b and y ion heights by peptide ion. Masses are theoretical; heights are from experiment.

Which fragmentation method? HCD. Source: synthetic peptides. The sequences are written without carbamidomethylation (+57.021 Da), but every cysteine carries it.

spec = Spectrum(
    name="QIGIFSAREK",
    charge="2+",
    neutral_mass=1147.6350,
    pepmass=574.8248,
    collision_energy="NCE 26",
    peakList={147.1128: (30, "y1"), 242.1499: (273, "b2"), 276.1554: (30, "y2"), 299.1714: (121, "b3"), 369.2007: (91, "y6^2"), 412.2554: (91, "b4"), 454.2534: (182, "y8^2"), 501.7720: (151, "b9^2"), 503.2936: (91, "y4"), 510.7955: (91, "y9^2"), 590.3256: (303, "y5"), 737.3940: (849, "y6"), 850.4781: (91, "y7"), 907.4996: (1000, "y8"), 1020.5837: (61, "y9")}
)

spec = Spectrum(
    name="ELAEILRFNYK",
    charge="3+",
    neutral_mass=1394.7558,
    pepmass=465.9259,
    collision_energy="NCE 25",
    peakList={147.1128: (20, "y1"), 243.1339: (20, "b2"), 310.1761: (10, "y2"), 364.1979: (30, "y5^2"), 420.7400: (170, "y6^2"), 477.2820: (480, "y7^2"), 541.8033: (440, "y8^2"), 571.2875: (10, "y4"), 577.3218: (1000, "y9^2"), 633.8639: (30, "y10^2")}
)

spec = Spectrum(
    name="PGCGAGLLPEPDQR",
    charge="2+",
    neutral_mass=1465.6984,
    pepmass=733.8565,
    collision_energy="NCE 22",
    peakList={155.0815: (30, "b2"), 175.1190: (30, "y1"), 303.1775: (390, "y2"), 315.1122: (80, "b3"), 372.1336: (20, "b4"), 443.1707: (90, "b5"), 515.2573: (190, "y4"), 613.2762: (200, "b7"), 656.8193: (30, "y12^2"), 685.3301: (20, "y13^2"), 726.3604: (620, "b8"), 741.3526: (1000, "y6"), 854.4366: (310, "y7"), 952.4557: (140, "b10"), 967.5208: (60, "y8"), 1024.5422: (190, "y9"), 1095.5793: (30, "y10"), 1152.6007: (70, "y11"), 1164.5354: (370, "b12")}
)

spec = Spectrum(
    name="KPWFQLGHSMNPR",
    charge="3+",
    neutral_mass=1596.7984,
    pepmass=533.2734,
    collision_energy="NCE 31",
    peakList={175.1190: (50, "y1"), 226.1550: (170, "b2"), 272.1717: (170, "y2"), 344.1843: (30, "b5^2"), 371.1767: (320, "y6^2"), 386.2146: (110, "y3"), 399.6874: (80, "y7^2"), 412.2343: (50, "b3"), 456.2294: (90, "y8^2"), 497.7665: (80, "b8^2"), 517.2551: (280, "y4"), 520.2587: (100, "y9^2"), 541.2825: (60, "b9^2"), 593.7929: (520, "y10^2"), 604.2872: (960, "y5"), 663.8242: (30, "b11^2"), 686.8326: (500, "y11^2"), 712.3506: (10, "b12^2"), 735.3589: (1000, "y12^2"), 741.3461: (280, "y6"), 798.3676: (590, "y7"), 857.4669: (200, "b7"), 911.4516: (270, "y8"), 1039.5101: (180, "y9"), 1186.5786: (190, "y10"), 1372.6580: (10, "y11")}
)

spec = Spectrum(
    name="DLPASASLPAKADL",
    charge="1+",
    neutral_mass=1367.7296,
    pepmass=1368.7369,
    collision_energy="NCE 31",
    peakList={326.1711: (30, "b3"), 397.2082: (50, "b4"), 446.2609: (130, "y4"), 484.2402: (40, "b5"), 517.2980: (30, "y5"), 555.2773: (40, "b6"), 614.3508: (1000, "y6"), 642.3093: (140, "b7"), 727.4349: (130, "y7"), 755.3934: (70, "b8"), 814.4669: (80, "y8"), 885.5040: (50, "y9"), 972.5360: (40, "y10"), 1122.6154: (140, "b12"), 1140.6259: (180, "y12"), 1237.6423: (80, "b13"), 1253.7100: (50, "y13")}
)

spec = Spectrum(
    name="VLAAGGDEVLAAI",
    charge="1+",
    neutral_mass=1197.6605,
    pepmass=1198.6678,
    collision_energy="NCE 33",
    peakList={132.1019: (10, "y1"), 203.1390: (30, "y2"), 213.1598: (210, "b2"), 284.1969: (380, "b3"), 355.2340: (220, "b4"), 412.2554: (70, "b5"), 469.2769: (60, "b6"), 584.3038: (240, "b7"), 713.3464: (1000, "b8"), 812.4149: (400, "b9"), 925.4989: (100, "b10"), 996.5360: (50, "b11"), 1067.5731: (20, "b12")}
)

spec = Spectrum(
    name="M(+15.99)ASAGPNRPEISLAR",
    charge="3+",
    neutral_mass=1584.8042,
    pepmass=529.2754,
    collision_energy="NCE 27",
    peakList={175.1190: (20, "y1"), 219.0798: (260, "b2"), 306.1118: (40, "b3"), 446.2722: (20, "y4"), 471.2800: (10, "y8^2"), 528.3015: (20, "y9^2"), 559.3562: (20, "y5"), 576.8278: (190, "y10^2"), 605.3386: (490, "y11^2"), 640.8571: (480, "y12^2"), 684.3731: (1000, "y13^2"), 719.8917: (230, "y14^2"), 785.4516: (30, "y7")}
)

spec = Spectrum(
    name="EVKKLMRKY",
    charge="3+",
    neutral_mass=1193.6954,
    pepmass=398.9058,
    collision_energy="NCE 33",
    peakList={182.0812: (222, "y1"), 299.1625: (48, "y4^2"), 310.1761: (79, "y2"), 355.7045: (143, "y5^2"), 419.7520: (286, "y6^2"), 443.2706: (286, "b7^2"), 466.2773: (302, "y3"), 483.7995: (413, "y7^2"), 507.3181: (746, "b8^2"), 533.3337: (79, "y8^2"), 597.3177: (1000, "y4"), 710.4018: (952, "y5"), 838.4968: (492, "y6"), 885.5339: (32, "b7")}
)

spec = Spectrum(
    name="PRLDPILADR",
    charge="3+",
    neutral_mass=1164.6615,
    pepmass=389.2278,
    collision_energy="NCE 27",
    peakList={175.1190: (180, "y1"), 237.6372: (30, "y4^2"), 241.6397: (260, "b4^2"), 254.1611: (30, "b2"), 290.1661: (130, "b5^2"), 361.1830: (410, "y3"), 367.2452: (20, "b3"), 474.2671: (1000, "y4"), 482.2722: (450, "b4"), 579.3250: (540, "b5"), 587.3511: (30, "y5"), 684.4039: (30, "y6"), 692.4090: (180, "b6")}
)

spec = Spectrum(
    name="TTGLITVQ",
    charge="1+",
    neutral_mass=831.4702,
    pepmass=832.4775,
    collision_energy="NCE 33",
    peakList={147.0764: (690, "y1"), 203.1026: (160, "b2"), 246.1448: (270, "y2"), 260.1241: (490, "b3"), 347.1925: (110, "y3"), 373.2082: (1000, "b4"), 460.2766: (110, "y4"), 486.2922: (310, "b5"), 587.3399: (160, "b6")}
)

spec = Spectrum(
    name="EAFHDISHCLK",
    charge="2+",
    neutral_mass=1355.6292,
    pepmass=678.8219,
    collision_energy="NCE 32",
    peakList={147.1128: (250, "y1"), 201.0870: (230, "b2"), 260.1969: (220, "y2"), 348.1554: (30, "b3"), 420.2275: (400, "y3"), 469.2118: (90, "b8^2"), 485.2143: (140, "b4"), 505.2478: (1000, "y8^2"), 549.2271: (380, "b9^2"), 557.2864: (210, "y4"), 578.7820: (480, "y9^2"), 600.2413: (280, "b5"), 605.7691: (140, "b10^2"), 614.3006: (190, "y10^2"), 644.3185: (400, "y5"), 713.3253: (150, "b6"), 757.4025: (380, "y6"), 800.3574: (100, "b7"), 872.4294: (840, "y7"), 937.4163: (110, "b8"), 1009.4884: (350, "y8"), 1156.5568: (120, "y9"), 1210.5310: (50, "b10")}
)

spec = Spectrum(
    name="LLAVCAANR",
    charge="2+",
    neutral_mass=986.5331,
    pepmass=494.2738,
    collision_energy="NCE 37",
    peakList={175.1190: (130, "y1"), 227.1754: (520, "b2"), 289.1619: (30, "y2"), 296.1370: (40, "y5^2"), 298.2125: (170, "b3"), 345.6712: (10, "y6^2"), 360.1990: (80, "y3"), 431.2361: (200, "y4"), 591.2668: (660, "y5"), 690.3351: (390, "y6"), 761.3723: (1000, "y7"), 874.4564: (120, "y8")}
)

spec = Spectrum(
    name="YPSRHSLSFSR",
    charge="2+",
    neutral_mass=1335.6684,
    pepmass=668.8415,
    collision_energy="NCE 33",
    peakList={175.1190: (800, "y1"), 261.1234: (130, "b2"), 262.1510: (130, "y2"), 364.6774: (30, "b6^2"), 409.2194: (60, "y3"), 417.2169: (60, "y7^2"), 421.2194: (80, "b7^2"), 464.7354: (140, "b8^2"), 495.2674: (170, "y8^2"), 496.2514: (210, "y4"), 504.2565: (400, "b4"), 538.2696: (130, "b9^2"), 538.7834: (220, "y9^2"), 581.7856: (100, "b10^2"), 587.3098: (220, "y10^2"), 609.3355: (160, "y5"), 641.3154: (190, "b5"), 696.3675: (370, "y6"), 728.3475: (90, "b6"), 833.4265: (1000, "y7"), 841.4315: (140, "b7"), 928.4636: (110, "b8"), 1075.5320: (140, "b9"), 1162.5640: (230, "b10")}
)

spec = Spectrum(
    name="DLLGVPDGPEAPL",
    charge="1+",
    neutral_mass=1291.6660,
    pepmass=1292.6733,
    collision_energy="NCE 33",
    peakList={229.1183: (40, "b2"), 229.1547: (220, "y2"), 300.1918: (80, "y3"), 342.2024: (40, "b3"), 399.2238: (190, "b4"), 498.2922: (140, "b5"), 526.2871: (120, "y5"), 583.3086: (80, "y6"), 595.3450: (10, "b6"), 767.3934: (40, "b8"), 795.3883: (1000, "y8"), 894.4567: (40, "y9"), 951.4782: (10, "y10"), 1064.5623: (60, "y11"), 1161.5786: (20, "b12")}
)